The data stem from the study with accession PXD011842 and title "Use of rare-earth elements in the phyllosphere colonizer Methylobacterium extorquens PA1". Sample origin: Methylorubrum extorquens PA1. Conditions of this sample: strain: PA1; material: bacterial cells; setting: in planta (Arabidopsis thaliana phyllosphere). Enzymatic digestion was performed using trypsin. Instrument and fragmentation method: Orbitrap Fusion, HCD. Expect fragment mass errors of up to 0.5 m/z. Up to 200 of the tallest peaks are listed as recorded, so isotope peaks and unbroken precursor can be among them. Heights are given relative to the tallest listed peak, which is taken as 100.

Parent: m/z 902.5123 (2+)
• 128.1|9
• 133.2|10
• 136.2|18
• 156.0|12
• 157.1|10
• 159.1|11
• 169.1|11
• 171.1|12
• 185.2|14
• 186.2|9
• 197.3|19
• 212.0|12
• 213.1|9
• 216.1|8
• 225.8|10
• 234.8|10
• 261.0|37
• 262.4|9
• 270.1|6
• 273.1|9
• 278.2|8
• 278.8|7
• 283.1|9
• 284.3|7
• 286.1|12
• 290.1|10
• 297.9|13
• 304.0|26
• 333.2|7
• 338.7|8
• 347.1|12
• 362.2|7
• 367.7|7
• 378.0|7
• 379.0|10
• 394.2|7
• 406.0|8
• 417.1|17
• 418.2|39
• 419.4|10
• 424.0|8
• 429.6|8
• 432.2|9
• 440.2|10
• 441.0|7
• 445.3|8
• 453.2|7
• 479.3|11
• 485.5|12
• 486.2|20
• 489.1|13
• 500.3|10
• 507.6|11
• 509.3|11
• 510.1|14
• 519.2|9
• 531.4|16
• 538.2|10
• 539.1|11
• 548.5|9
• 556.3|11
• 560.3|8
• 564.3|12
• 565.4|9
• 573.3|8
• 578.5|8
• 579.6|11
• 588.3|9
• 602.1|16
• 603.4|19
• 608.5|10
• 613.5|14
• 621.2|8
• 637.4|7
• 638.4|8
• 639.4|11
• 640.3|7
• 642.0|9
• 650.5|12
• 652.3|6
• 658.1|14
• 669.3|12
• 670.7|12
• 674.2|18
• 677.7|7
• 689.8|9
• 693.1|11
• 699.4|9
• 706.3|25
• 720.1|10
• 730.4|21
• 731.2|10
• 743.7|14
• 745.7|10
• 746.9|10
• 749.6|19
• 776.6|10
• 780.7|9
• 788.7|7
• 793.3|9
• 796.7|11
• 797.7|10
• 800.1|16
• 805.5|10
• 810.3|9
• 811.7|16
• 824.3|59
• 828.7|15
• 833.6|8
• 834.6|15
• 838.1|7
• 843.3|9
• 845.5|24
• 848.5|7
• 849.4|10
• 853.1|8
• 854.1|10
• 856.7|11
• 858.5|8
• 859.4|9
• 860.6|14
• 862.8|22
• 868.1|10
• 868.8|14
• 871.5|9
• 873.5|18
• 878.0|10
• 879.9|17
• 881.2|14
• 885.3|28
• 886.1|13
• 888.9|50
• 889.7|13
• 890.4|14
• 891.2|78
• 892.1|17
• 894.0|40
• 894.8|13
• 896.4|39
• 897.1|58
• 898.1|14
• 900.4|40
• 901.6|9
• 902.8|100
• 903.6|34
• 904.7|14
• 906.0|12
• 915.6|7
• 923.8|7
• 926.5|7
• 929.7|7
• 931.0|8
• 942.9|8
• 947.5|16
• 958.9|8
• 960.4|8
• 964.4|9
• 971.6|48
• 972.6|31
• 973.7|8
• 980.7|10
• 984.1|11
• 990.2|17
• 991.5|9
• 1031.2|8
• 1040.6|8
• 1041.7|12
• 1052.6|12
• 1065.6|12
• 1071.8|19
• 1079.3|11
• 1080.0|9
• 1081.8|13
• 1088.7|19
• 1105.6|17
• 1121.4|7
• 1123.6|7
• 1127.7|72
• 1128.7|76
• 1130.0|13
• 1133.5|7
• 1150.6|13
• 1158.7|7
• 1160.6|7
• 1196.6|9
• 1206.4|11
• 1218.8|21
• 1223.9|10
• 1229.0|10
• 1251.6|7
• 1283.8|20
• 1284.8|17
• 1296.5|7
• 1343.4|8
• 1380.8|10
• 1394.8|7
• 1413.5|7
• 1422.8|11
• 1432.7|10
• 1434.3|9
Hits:
- IFIM(ox)GVGVAGLQAIATAR	confident
Mods: oxidation on M4
Calculated mass: 1803.0077 Da
Intensity explained: 13%
Cleavages seen: 9 of 17
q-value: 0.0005
Neutral mass: 1803.010 Da
Fragment annotation: b2 (261.0), y3 (347.1), y4 (418.2), y4 iso1 (419.4), y5 (531.4), b5-H2O (560.3), y7 (730.4), y9 (900.4), y10 (971.6), y10 iso1 (972.6), y12 (1127.7), y14 (1283.8), y14 iso1 (1284.8)